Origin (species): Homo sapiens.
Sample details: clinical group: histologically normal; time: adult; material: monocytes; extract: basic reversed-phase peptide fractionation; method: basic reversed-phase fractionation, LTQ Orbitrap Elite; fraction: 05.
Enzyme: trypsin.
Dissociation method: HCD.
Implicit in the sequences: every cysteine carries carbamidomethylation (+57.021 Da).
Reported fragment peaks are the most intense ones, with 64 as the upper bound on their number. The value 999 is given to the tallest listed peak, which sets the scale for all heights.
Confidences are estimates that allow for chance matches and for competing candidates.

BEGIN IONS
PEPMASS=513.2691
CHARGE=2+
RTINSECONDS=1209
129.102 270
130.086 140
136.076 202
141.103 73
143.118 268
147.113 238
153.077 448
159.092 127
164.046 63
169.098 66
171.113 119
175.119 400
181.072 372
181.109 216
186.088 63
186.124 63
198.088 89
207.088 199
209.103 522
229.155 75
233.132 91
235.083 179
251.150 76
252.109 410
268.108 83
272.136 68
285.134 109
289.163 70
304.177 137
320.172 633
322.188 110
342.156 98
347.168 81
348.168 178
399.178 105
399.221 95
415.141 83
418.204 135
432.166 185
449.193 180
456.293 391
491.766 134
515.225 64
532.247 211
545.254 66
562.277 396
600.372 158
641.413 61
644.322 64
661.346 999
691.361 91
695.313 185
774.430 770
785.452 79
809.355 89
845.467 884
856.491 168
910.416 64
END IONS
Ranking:
- [Carbamyl]-HAIVICNR | 99%
Formula: C42H72N16O12S
Error: +0.0 ppm
Intensity explained: 44%
Species: Homo sapiens
Precursor neutral mass: 1024.524 Da
Residues the ladder does not order: none
Matched peaks: {"y5+": 661.346, "y7+": 845.467, "y6+": 774.430, "a1+": 153.077, "b2+": 252.109, "y1+": 175.119, "y4+": 562.277, "b1+": 181.072, "y3-NH3+": 432.166, "y3+": 449.193, "y2+": 289.163, "y2-NH3+": 272.136, "y4-NH3+": 545.254, "y5-NH3+": 644.322}